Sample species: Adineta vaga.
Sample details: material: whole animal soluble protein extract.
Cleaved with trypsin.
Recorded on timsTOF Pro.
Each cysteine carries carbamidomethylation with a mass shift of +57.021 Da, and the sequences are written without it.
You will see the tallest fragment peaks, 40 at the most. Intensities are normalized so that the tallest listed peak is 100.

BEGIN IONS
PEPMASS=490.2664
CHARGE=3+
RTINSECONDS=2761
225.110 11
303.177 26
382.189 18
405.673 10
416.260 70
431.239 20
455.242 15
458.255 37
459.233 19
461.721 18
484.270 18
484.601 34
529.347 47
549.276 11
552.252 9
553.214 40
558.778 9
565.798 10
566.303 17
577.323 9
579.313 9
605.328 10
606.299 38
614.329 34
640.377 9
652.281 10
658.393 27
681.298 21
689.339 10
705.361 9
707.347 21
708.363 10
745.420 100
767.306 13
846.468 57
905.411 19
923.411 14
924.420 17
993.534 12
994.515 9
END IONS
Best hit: QLPHFTSEIIQR
Conf.: 99%
Alternatives: none
Modified residues: none
Theoretical neutral mass: 1467.7834 Da
Precursor mass error: -4.1 ppm
Share of listed intensity explained: 69%
Measured neutral mass: 1467.777 Da
Order not shown by the fragments: Q1-L2, Q11-R12
Assignments:
303.177 y(2)
382.189 int. PHF
416.260 y(3)
458.255 b(4)-H2O
459.233 b(4)-NH3
461.721 b(8)-H2O²⁺
484.270 parent-H2O³⁺
484.601 parent-NH3³⁺
529.347 y(4)
565.798 y(9)²⁺
605.328 b(5)-H2O
606.299 b(5)-NH3
614.329 y(10)²⁺
640.377 y(5)-H2O
658.393 y(5)
707.347 b(6)-NH3
745.420 y(6)
846.468 y(7)
923.411 b(8)-NH3
993.534 y(8)